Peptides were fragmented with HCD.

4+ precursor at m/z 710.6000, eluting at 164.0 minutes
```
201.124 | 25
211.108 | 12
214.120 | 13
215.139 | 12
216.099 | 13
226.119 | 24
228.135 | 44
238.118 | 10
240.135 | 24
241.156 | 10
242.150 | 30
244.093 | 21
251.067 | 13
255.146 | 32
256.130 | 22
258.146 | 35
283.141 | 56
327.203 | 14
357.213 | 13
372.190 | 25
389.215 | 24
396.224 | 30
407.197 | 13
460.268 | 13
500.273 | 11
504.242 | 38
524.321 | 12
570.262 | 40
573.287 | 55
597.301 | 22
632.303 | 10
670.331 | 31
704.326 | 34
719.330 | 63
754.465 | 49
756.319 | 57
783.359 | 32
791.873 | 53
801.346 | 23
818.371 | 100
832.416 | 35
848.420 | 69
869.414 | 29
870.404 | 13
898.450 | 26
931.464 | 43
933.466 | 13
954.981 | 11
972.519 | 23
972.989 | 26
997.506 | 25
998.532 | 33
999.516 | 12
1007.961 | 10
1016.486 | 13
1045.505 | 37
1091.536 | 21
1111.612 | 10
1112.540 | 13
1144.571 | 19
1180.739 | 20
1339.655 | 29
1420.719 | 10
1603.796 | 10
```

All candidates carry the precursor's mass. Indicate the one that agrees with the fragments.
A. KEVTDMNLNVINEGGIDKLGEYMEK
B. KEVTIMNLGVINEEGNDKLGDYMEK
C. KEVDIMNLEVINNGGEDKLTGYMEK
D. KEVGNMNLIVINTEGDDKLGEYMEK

The answer is A. Matching the b and y ions to the spectrum gives 19 for A, 4 for B, 4 for C and 10 for D.

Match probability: 99%
Assigned peaks: y3 = 407.197 | y4 = 570.262 | y6 = 756.319 | y7 = 869.414 | y8 = 997.506 | y9 = 1112.540 | y12 = 1339.655 | y12++ = 670.331 | y14++ = 791.873 | y15++ = 848.420 | y17++ = 954.981 | b2 = 258.146 | b3 = 357.213 | b5 = 573.287 | b6 = 704.326 | b7 = 818.371 | b8 = 931.464 | b9 = 1045.505 | b10 = 1144.571 | y14-NH3++ = 783.359 | b2-H2O = 240.135 | b7-NH3 = 801.346 | int VT = 201.124 | int NV = 214.120 | int NE-CO = 216.099 | int NL = 228.135 | int NE = 244.093 | int LNV = 327.203